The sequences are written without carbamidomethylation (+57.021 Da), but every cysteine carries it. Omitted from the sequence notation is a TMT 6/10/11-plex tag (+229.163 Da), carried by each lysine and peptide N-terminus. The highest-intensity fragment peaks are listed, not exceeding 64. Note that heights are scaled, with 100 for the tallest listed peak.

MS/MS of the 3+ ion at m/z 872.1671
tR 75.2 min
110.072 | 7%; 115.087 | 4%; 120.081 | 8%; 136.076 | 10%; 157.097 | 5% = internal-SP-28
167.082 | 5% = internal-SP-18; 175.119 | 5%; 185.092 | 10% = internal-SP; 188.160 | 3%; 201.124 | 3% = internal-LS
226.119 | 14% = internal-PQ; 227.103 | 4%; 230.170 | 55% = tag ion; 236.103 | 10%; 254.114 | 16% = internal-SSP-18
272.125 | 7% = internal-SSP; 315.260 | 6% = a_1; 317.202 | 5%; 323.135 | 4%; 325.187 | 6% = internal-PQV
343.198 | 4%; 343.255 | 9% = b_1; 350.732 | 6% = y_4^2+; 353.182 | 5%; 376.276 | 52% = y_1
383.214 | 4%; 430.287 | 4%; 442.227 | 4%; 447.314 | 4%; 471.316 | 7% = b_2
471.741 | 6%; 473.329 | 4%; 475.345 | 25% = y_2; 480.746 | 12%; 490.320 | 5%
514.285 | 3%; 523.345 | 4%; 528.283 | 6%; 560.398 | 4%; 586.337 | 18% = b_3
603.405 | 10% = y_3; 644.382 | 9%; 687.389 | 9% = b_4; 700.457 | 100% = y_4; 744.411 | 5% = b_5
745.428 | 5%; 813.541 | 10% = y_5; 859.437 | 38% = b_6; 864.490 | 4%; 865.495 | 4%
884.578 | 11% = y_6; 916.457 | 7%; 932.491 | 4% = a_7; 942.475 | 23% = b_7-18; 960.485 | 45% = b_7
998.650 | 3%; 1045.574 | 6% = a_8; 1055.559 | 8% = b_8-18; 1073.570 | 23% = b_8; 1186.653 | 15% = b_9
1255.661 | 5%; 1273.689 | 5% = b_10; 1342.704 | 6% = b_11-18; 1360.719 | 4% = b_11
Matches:
- IQDTGDTILSSPSSVALPQVK (confidence 99%)
Chemical formula: C109[13C]8H198N26[15N]2O38
Bonds covered: 17 of 20
Protein match: Glucocorticoid receptor (Nr3c1, P06537)
Location: 274-294

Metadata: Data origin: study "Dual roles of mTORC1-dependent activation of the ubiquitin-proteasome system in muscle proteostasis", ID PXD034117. Sample from Mus musculus. Conditions of this sample: material: skeletal muscle. Enzyme: trypsin. Acquired on Q Exactive HF.